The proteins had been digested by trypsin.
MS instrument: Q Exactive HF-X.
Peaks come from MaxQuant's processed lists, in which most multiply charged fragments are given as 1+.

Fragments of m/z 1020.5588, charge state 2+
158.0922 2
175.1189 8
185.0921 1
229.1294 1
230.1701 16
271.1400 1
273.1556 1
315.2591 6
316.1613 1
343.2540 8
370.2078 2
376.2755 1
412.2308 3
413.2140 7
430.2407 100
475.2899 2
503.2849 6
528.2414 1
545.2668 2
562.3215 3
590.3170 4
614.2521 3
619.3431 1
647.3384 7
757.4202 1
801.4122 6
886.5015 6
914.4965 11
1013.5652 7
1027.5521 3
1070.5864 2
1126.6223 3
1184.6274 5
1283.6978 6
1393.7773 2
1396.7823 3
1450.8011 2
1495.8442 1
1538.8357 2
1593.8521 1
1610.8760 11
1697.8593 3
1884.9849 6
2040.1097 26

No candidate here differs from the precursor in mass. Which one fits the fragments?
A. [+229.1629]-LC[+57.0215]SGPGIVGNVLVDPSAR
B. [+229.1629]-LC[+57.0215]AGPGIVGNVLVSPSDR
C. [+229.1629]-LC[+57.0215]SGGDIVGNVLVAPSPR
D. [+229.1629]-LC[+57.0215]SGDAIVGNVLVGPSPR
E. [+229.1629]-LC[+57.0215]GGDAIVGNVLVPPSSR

Option A.

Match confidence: 0.99
What each peak is: 158.0922 (y1-NH3); 175.1189 (y1); 185.0921 (PS internal); 229.1294 (y2-NH3); 230.1701 (whole tag); 271.1400 (VGN internal); 315.2591 (a1); 316.1613 (y3-NH3); 343.2540 (b1); 370.2078 (VGNV internal); 412.2308 (y4-H2O); 413.2140 (y4-NH3); 430.2407 (y4); 475.2899 (a2); 503.2849 (b2); 528.2414 (y5-NH3); 545.2668 (y5); 562.3215 (a3); 590.3170 (b3); 619.3431 (a4); 647.3384 (b4); 757.4202 (y7); 801.4122 (b6); 886.5015 (a7); 914.4965 (b7); 1013.5652 (b8); 1027.5521 (y10); 1070.5864 (b9); 1126.6223 (y11); 1184.6274 (b10); 1283.6978 (b11); 1393.7773 (y14); 1396.7823 (b12); 1450.8011 (y15); 1495.8442 (b13); 1593.8521 (b14-NH3); 1610.8760 (b14); 1697.8593 (y17); 2040.1097 (precursor)